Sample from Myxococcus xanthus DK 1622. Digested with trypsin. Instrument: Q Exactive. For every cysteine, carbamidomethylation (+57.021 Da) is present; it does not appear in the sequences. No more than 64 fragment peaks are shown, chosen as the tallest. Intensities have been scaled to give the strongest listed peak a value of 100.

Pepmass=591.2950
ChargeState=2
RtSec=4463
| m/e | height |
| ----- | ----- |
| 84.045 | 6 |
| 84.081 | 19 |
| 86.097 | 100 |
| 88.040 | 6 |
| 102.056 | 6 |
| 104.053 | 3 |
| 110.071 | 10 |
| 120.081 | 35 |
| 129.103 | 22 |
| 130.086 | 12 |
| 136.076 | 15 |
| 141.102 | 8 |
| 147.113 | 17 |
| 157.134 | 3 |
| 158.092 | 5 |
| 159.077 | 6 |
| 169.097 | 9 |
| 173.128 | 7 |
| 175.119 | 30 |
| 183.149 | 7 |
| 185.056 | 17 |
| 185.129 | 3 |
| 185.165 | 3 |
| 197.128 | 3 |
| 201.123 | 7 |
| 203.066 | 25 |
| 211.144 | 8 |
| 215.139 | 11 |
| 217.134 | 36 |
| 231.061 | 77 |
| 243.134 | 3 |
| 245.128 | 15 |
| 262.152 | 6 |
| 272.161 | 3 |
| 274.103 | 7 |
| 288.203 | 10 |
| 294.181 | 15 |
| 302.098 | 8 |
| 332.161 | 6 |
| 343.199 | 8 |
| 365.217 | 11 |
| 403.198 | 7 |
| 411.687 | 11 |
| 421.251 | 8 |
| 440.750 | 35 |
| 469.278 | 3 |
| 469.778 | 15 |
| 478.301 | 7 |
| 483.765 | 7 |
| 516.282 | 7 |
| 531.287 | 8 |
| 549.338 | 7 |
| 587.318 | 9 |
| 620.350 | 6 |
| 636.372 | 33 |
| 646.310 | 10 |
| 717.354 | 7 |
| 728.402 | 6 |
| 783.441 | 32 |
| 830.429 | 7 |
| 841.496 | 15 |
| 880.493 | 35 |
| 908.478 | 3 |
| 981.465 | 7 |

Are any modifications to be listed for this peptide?
None to report.

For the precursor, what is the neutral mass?
Computed: 1180.575 Da. Method: (m/z − 1.00728) × 2.

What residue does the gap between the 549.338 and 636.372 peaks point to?
Subtraction gives 87.034, which matches the residue mass of serine (S) (87.032).

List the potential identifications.
DDAPFSALAFK - 99%

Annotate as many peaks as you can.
{"imm(K-NH3)": 84.081, "imm(L/I)": 86.097, "a(1)": 88.040, "imm(F)": 120.081, "y(1)-H2O": 129.103, "y(1)-NH3": 130.086, "int(AP-CO)": 141.102, "y(1)": 147.113, "int(AL-CO)": 157.134, "int(SA)": 159.077, "int(AP)": 169.097, "int(AL)": 185.129, "a(2)": 203.066, "int(PF-CO)": 217.134, "b(2)": 231.061, "int(PF)": 245.128, "int(SAL)": 272.161, "a(3)": 274.103, "y(2)": 294.181, "b(3)": 302.098, "int(PFS)": 332.161, "int(SALA)": 343.199, "y(3)": 365.217, "int(APFS)": 403.198, "y(8)++": 440.750, "y(4)": 478.301, "int(PFSAL)": 516.282, "y(5)": 549.338, "int(PFSALA)": 587.318, "y(6)": 636.372, "y(7)": 783.441, "y(8)": 880.493}

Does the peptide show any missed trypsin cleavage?
None.

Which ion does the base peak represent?
That's imm(L/I) at m/z 86.097, in other words the immonium ion of leucine or isoleucine.

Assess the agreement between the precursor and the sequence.
Since the calculated m/z is 591.2955, the error works out to -0.8 ppm.